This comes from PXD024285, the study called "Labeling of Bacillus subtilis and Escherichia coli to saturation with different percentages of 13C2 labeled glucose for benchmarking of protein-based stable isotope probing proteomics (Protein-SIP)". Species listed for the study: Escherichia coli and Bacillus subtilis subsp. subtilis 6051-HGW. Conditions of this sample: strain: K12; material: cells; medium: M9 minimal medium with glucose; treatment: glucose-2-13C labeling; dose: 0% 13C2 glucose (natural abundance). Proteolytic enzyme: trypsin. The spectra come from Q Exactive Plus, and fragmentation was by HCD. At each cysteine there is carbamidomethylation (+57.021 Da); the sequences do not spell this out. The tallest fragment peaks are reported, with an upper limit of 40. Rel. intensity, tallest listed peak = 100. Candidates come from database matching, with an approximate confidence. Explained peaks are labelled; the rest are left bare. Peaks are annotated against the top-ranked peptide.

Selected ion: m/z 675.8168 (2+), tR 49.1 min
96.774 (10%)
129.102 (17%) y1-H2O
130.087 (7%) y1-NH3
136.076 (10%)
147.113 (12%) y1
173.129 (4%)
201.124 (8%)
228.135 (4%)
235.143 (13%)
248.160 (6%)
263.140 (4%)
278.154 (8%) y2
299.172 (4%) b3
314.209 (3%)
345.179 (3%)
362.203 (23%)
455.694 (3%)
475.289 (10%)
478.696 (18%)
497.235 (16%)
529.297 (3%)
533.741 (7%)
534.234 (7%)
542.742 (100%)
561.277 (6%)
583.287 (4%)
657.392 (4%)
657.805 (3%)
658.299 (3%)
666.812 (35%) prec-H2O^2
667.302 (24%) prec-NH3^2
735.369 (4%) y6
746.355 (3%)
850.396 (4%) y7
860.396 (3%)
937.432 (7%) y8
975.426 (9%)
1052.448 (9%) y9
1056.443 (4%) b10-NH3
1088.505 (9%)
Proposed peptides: {"QGLDSDAEKEMK": "99%"}
PTMs: none
Calculated mass: 1349.6133 Da
Precursor error: +4.3 ppm
Matched intensity: 31%
Bonds covered: 6 of 11
Protein: Thiol:disulfide interchange protein DsbC (dsbC, P0AEG7)
Location: 146-157
Protein's organism: Escherichia coli
Measured neutral mass: 1349.619 Da
Order not fixed by the main ion series: Q1-L3, A7-E10